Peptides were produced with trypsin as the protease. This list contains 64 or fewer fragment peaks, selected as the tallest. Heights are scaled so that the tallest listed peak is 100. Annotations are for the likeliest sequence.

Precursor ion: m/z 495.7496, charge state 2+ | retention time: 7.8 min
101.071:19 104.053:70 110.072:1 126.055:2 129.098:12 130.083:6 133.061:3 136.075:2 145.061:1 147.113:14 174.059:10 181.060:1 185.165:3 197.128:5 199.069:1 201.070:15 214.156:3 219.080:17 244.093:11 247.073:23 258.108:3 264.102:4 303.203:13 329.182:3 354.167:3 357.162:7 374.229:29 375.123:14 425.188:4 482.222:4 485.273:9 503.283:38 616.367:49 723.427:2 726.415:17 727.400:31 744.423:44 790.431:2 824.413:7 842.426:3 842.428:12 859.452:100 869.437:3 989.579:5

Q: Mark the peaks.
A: y1 147.113; y3 303.203; y5 503.283; y6 616.367; y7 744.423; y8 859.452; b2 247.073; y5-H2O 485.273; y7-H2O 726.415; y7-NH3 727.400; y8-NH3 842.426; a2 219.080; internal DQ 244.093; internal EAG 258.108; imm Q 101.071; imm M 104.053

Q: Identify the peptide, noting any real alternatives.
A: MDQIEAGVK
Reliability: 99%
Close rivals: nothing close